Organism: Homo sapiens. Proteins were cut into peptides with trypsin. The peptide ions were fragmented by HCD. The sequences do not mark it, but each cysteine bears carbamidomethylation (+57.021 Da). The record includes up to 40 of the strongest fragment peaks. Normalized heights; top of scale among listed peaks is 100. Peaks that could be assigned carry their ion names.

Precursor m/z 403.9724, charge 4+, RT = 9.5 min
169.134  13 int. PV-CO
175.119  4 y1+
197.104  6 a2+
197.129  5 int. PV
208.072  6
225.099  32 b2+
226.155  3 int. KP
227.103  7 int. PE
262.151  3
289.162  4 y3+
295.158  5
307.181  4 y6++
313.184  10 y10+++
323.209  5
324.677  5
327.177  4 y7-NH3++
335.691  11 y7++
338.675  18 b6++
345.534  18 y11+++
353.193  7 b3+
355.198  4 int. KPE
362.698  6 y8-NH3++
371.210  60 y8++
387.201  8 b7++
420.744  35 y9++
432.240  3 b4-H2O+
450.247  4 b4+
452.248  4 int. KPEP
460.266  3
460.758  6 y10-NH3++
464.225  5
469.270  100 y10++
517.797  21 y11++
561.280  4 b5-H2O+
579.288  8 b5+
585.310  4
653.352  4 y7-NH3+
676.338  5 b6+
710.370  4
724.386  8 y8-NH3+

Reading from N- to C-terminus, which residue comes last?
R, arginine.

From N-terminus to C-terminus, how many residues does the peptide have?
It has 16 residues.

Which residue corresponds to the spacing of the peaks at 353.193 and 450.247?
Taking the difference yields 97.054, in agreement with proline (P), residue mass 97.053.

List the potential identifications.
{"SHKPEPPVAGPGR(me)GGR": "99%"}

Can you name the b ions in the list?
b2, b3, b4, b5, b6 and b7.

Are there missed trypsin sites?
No missed cleavages.

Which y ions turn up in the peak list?
y1, y3, y6, y7, y8, y9, y10 and y11.